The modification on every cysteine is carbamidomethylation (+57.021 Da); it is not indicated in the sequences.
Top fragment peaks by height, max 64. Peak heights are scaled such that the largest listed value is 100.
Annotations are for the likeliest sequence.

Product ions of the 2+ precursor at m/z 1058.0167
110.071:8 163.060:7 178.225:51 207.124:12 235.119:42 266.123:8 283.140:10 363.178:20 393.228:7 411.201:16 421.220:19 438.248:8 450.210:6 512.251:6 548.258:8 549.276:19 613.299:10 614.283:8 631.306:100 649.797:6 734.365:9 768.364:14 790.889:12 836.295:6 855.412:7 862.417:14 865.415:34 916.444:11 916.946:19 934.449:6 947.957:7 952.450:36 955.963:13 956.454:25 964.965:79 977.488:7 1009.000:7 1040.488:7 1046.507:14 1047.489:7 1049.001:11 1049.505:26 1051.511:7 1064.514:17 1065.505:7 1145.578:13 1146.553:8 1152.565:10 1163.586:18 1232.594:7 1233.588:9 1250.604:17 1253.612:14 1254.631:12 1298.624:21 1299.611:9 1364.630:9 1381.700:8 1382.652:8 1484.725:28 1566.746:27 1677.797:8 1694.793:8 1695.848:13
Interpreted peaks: 631.31 (y6+), 768.36 (y7+ +H), 865.42 (y8+ +P), 952.45 (y9+ +S), 1051.51 (y10+ +V), 1152.57 (y11+ +T), 1253.61 (y12+ +T), 1566.75 (y15+ +GQQ), 1694.79 (y16+ +Q), 916.44 (y17++ +H), 964.97 (y18++ +P), 421.22 (b4+), 549.28 (b5+ +Q), 734.37 (b7+ +GQ), 862.42 (b8+ +Q), 1064.51 (b10+ +TT), 1163.59 (b11+ +V), 1250.60 (b12+ +S), 1484.73 (b14+ +PH), 947.96 (b18++), 613.30 (y6-H2O+), 614.28 (y6-NH3+), 934.45 (y9-H2O+), 1364.63 (y13-NH3+), 1677.80 (y16-NH3+), 955.96 (y18-H2O++), 956.45 (y18-NH3++), 1046.51 (b10-H2O+), 1047.49 (b10-NH3+), 1145.58 (b11-H2O+), 1146.55 (b11-NH3+), 1232.59 (b12-H2O+), 1233.59 (b12-NH3+), 393.23 (a4+), 1049.00 (precursor-H2O++), 1049.51 (precursor-NH3++), 207.12 (int(PH-CO)), 235.12 (int(PH)), 266.12 (int(HQ)), 283.14 (int(PGQ)), 363.18 (int(PHQ)), 411.20 (int(PGQQ)), 450.21 (int(SPHQ)), 548.26 (int(PHQGQ)), 110.07 (imm(H)), 916.95 (y17++ 13C)
Shortlist:
  VSPHQGQQTTVSPHPGQQTT (very high, 99%)
Chemical formula: C88H139N29O32
Monoisotopic mass: 2114.0141 Da
Explained intensity: 80%
Bonds covered: 13 of 19
Neutral mass: 2114.019 Da
Stretches of unproven order: V1-S2, G6-Q7, P15-Q18

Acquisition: Organisms in this study: Hordeum vulgare subsp. vulgare and Komagataella phaffii. The samples were not digested with a protease. Fragmentation: HCD; instrument: Orbitrap Fusion Lumos.